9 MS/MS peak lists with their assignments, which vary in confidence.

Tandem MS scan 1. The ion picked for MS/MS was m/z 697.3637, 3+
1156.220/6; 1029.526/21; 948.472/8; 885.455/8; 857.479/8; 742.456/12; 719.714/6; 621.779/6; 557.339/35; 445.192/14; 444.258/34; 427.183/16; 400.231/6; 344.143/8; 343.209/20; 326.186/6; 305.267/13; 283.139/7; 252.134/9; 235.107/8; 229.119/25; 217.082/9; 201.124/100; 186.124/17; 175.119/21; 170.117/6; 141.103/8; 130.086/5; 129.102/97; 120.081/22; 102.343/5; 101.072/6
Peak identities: 175.119 (y1) | 343.209 (y3) | 444.258 (y4) | 557.339 (y5) | 742.456 (y7) | 857.479 (y8) | 1029.526 (y10) | 229.119 (b2) | 344.143 (b3) | 445.192 (b4) | 948.472 (b8) | 326.186 (y3-NH3) | 427.183 (b4-H2O) | 201.124 (a2) | 186.124 (internal GK) | 217.082 (internal DT) | 120.081 (imm F)
Peptide: DLDTLKDFIGDN[+0.9840]GKITPAR
Reliability: strong, 90%
Molecular formula: C91H148N24O32
Taxon: Cupriavidus necator

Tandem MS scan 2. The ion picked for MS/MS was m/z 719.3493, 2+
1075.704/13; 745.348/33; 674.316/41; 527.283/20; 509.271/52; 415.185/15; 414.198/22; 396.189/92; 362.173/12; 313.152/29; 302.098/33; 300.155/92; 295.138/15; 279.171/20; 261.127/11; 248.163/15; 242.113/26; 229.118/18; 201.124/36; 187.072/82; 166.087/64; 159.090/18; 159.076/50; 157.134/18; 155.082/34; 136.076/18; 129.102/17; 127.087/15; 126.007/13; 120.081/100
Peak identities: 166.087 (y1) | 279.171 (y2) | 155.082 (b2) | 242.113 (b3) | 313.152 (b4) | 414.198 (b5) | 527.283 (b6) | 674.316 (b7) | 745.348 (b8) | 295.138 (b4-H2O) | 396.189 (b5-H2O) | 509.271 (b6-H2O) | 127.087 (a2) | 159.076 (internal SA) | 187.072 (internal DA) | 201.124 (internal LD-CO) | 229.118 (internal LD) | 261.127 (internal LM[+15.9949]) | 300.155 (internal ALD) | 302.098 (internal DAD) | 362.173 (internal TLM[+15.9949]) | 415.185 (internal LDAD) | 120.081 (imm F)
Peptide: [+26.0157]-AGSATLM[+15.9949]ALDADLF
Reliability: strong, 90%
Taxon: Cupriavidus necator

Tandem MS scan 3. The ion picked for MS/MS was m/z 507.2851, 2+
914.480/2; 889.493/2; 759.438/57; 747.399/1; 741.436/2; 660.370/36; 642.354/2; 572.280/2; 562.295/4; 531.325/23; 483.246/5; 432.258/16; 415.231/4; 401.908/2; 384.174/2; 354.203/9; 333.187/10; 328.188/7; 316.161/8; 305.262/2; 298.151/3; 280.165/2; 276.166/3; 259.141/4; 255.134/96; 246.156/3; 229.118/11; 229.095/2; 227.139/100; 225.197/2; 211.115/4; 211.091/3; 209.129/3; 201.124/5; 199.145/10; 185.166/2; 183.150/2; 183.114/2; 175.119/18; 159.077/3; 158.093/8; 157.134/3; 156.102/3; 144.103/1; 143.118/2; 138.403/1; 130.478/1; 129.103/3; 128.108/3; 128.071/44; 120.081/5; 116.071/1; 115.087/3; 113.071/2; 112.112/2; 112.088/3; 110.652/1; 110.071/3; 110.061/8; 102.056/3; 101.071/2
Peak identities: 175.119 (y1) | 276.166 (y2) | 333.187 (y3) | 432.258 (y4) | 531.325 (y5) | 660.370 (y6) | 759.438 (y7) | 255.134 (b2) | 354.203 (b3) | 483.246 (b4) | 158.093 (y1-NH3) | 259.141 (y2-NH3) | 316.161 (y3-NH3) | 415.231 (y4-NH3) | 642.354 (y6-H2O) | 227.139 (a2) | 159.077 (internal GT) | 199.145 (internal VV) | 201.124 (internal EV-CO) | 229.118 (internal EV) | 328.188 (internal VEV) | 102.056 (imm E) | 112.088 (imm R-NH3)
Peptide: [+26.0157]-VEVEVVGTR
Reliability: strong, 85%
Taxon: Cupriavidus necator

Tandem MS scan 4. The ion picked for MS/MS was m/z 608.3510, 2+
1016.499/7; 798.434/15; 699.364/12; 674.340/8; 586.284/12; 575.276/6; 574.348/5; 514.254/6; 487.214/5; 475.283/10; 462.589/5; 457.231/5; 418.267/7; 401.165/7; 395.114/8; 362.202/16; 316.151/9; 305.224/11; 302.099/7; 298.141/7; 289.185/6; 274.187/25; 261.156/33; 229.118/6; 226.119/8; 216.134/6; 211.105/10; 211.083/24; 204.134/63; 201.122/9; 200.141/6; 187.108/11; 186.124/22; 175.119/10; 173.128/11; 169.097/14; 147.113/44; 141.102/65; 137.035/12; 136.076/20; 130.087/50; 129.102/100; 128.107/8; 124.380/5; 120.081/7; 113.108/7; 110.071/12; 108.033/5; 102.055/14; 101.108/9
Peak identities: 147.113 (y1) | 204.134 (y2) | 418.267 (y4) | 487.214 (b4) | 586.284 (b5) | 699.364 (b6) | 798.434 (b7) | 129.102 (y1-H2O) | 130.087 (y1-NH3) | 186.124 (y2-H2O) | 187.108 (y2-NH3) | 226.119 (b2-NH3) | 302.099 (internal GDE) | 401.165 (internal GDEV) | 457.231 (internal DEVI) | 101.108 (imm K) | 102.055 (imm E)
Peptide: K[+57.0215]GDEVIVLTGK
Reliability: weak, 45%
Could also be: [+57.0215]-KGDEVIVLTGK (very weak, 25%)

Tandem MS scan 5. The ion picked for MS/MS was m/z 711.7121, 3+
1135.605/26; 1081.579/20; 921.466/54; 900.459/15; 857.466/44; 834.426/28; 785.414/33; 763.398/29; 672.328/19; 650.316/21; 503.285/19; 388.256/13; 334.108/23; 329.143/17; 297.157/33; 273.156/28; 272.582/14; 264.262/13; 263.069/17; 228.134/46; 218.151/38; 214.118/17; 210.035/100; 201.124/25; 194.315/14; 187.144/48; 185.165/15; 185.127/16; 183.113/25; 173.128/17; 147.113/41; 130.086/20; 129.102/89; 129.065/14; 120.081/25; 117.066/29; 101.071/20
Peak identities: 147.113 (y1) | 218.151 (y2) | 388.256 (y4) | 503.285 (y5) | 650.316 (y6) | 763.398 (y7) | 834.426 (y8) | 921.466 (y9) | 1135.605 (y11) | 273.156 (b2) | 672.328 (b6) | 785.414 (b7) | 129.102 (y1-H2O) | 130.086 (y1-NH3) | 201.124 (y2-NH3) | 857.466 (y9-CH4SO) | 1081.579 (b10-H2O) | 900.459 (b17-NH3²⁺) | 117.066 (a1) | 185.127 (internal AL) | 214.118 (internal NV) | 228.134 (internal LN) | 263.069 (internal M[+15.9949]D) | 329.143 (internal AEQ) | 334.108 (internal M[+15.9949]DA) | 101.071 (imm Q)
Peptide: [+57.0215]-SKAEQALNVTLSAIM[+15.9949]DAVAK
Reliability: weak, 40%
Could also be: SK[+57.0215]AEQALNVTLSAIM[+15.9949]DAVAK (very weak, 30%)

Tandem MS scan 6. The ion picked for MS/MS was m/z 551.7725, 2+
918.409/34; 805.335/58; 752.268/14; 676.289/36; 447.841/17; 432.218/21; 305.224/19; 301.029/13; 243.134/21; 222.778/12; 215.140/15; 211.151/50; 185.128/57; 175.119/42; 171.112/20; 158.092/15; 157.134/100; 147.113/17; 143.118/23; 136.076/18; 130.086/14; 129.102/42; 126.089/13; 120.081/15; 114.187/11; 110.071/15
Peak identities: 175.119 (y1) | 432.218 (y3) | 676.289 (y5) | 805.335 (y6) | 918.409 (y7) | 185.128 (b2) | 158.092 (y1-NH3) | 157.134 (a2) | 215.140 (internal IE-CO) | 243.134 (internal IE)
Peptide: ALIEQ[+0.9840]DQER
Reliability: strong, 90%
Molecular formula: C45H75N13O19
Taxon: Cupriavidus necator

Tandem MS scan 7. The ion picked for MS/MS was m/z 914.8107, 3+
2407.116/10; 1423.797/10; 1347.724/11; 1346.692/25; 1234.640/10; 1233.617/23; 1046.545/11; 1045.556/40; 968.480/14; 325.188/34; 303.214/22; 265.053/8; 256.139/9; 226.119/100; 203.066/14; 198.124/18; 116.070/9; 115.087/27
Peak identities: 303.214 (y2) | 1045.556 (y9) | 1233.617 (y11) | 1346.692 (y12) | 203.066 (b2) | 325.188 (internal PQV)
Peptide: SDIPQVMN[+0.9840]GLGVAIISTPQGLMTDRK
Reliability: weak, 55%

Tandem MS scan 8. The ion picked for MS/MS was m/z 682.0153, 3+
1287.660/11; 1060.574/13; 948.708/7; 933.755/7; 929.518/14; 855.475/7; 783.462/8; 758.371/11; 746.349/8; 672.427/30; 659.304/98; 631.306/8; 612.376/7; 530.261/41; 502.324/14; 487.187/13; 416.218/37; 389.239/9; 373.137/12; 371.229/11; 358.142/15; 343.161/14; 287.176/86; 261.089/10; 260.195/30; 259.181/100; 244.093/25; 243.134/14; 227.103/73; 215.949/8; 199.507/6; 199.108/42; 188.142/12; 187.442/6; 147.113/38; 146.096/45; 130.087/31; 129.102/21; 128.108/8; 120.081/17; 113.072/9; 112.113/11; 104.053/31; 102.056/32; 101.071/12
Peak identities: 147.113 (y1) | 260.195 (y2) | 389.239 (y3) | 502.324 (y4) | 672.427 (y6) | 1060.574 (y9) | 287.176 (b2) | 416.218 (b3) | 530.261 (b4) | 659.304 (b5) | 758.371 (b6) | 129.102 (y1-H2O) | 130.087 (y1-NH3) | 371.229 (y3-H2O) | 783.462 (y7-NH3) | 112.113 (a1) | 259.181 (a2) | 631.306 (a5) | 199.108 (internal PE-CO) | 227.103 (internal PE) | 243.134 (internal LE) | 244.093 (internal EN) | 261.089 (internal EM) | 343.161 (internal NEV) | 358.142 (internal PEM) | 373.137 (internal ENE) | 487.187 (internal PEME) | 101.071 (imm Q) | 102.056 (imm E) | 104.053 (imm M) | 120.081 (imm F)
Peptide: [+26.0157]-LFENEVPEMEQGLLEIK
Reliability: strong, 90%
Taxon: Cupriavidus necator

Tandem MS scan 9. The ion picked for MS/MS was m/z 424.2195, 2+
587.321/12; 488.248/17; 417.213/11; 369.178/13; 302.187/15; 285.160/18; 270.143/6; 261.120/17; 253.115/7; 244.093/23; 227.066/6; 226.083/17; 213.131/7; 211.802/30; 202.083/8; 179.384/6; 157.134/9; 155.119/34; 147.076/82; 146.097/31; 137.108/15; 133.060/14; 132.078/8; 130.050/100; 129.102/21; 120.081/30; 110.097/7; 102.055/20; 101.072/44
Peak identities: 147.076 (y1) | 261.120 (y2) | 302.187 (b2) | 417.213 (b3) | 488.248 (b4) | 587.321 (b5) | 130.050 (y1-NH3) | 244.093 (y2-NH3) | 285.160 (b2-NH3) | 146.097 (a1) | 101.072 (imm Q) | 120.081 (imm F)
Peptide: [+26.0157]-FKDAVNQ
Reliability: strong, 85%
Taxon: Cupriavidus necator

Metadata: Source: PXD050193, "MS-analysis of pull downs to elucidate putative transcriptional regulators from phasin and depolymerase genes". In terms of species, the sample is from Cupriavidus necator H16. Biotinylated promoter DNA on streptavidin magnetic beads pulled down proteins from French-press lysates. Eluates were separated by SDS-PAGE, then in-gel reduced, alkylated and trypsin-digested, and desalted on C18 StageTips. Analysis used a 50 cm C18 nanoLC column on a Q Exactive HF, DDA top10 HCD. Enzyme used for proteolysis: trypsin. Measurements were performed with Q Exactive HF as the instrument. Where isotope peaks gave a fragment's charge, it was converted to its singly charged m/z.